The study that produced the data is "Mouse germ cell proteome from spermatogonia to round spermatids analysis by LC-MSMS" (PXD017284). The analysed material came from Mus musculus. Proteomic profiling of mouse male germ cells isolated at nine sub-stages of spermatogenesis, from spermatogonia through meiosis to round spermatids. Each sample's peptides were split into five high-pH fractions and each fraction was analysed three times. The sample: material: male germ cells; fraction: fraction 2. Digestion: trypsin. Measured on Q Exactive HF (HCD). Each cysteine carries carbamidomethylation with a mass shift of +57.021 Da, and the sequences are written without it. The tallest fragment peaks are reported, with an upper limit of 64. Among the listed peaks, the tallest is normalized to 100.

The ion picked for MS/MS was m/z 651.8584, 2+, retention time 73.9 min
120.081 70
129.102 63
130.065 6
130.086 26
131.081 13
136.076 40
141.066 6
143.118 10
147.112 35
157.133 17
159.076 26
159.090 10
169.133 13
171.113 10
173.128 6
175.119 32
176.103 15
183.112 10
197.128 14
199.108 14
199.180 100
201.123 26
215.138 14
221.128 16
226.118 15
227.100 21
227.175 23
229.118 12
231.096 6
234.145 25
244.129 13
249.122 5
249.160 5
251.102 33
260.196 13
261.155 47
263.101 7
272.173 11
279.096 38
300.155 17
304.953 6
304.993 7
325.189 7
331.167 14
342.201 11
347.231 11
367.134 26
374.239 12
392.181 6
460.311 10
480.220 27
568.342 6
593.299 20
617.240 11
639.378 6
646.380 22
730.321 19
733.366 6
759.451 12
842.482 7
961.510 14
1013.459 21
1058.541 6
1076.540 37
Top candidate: LLN[+0.9840]SDLGELISK (prob. 0.99)
Error: -4.3 ppm | Bonds covered: 8 of 11 | Source protein: Focal adhesion kinase 1 (Ptk2, P34152) | Species: Mus musculus | Stretches of unproven order: S4-D5, G7-E8
Ions assigned:
- y1-H2O, 129.102
- y1-NH3, 130.086
- y1, 147.112
- a2, 199.180
- b2, 227.175
- y2, 234.145
- int. LGE, 300.155
- b3, 342.201
- y3, 347.231
- y4, 460.311
- y6, 646.380
- y7, 759.451
- y9, 961.510
- y10-H2O, 1058.541
- y10, 1076.540